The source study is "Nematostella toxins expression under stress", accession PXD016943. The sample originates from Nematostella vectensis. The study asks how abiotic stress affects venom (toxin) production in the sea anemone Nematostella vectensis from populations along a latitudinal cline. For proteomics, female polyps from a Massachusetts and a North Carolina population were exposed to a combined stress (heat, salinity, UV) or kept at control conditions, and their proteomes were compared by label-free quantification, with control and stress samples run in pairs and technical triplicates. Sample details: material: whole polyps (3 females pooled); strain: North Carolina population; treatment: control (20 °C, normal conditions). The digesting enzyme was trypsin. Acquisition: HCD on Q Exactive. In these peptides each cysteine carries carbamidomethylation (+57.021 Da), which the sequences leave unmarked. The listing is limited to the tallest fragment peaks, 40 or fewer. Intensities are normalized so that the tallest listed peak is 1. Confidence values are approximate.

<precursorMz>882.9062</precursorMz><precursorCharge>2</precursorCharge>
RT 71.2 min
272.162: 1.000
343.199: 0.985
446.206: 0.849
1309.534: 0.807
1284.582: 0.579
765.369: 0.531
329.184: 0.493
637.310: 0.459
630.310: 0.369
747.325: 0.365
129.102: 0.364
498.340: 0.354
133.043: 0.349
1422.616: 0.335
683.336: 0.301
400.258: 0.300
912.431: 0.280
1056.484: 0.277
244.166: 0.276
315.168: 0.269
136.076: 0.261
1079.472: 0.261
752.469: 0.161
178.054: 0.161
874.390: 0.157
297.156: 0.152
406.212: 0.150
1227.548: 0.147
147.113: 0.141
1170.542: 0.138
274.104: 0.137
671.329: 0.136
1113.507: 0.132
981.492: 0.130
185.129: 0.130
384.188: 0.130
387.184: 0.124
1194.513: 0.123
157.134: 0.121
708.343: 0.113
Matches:
1. TGIAIDDCTFHQCVK | 90%
Chemical formula: C74H117N21O25S2; Mass error: +0.4 ppm; Intensity explained: 43%; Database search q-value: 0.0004; Source protein: MHD domain-containing protein (NEMVEDRAFT_v1g102934, A7S370); Residues: 233-247; Protein's organism: Nematostella vectensis; Peptide ends: one end was not made by the enzyme; Order not fixed by the main ion series: T1-I3, C8-F10, H11-Q12, C13-V14
Annotated peaks: y1-H2O = 129.102; imm(C(cam)) = 133.043; y1 = 147.113; a3 = 244.166; b3 = 272.162; b4 = 343.199; y3 = 406.212; y5 = 671.329; y12²⁺ = 747.325; precursor-NH3²⁺ = 874.390; y8 = 1079.472; y9 = 1194.513; y10 = 1309.534; y11 = 1422.616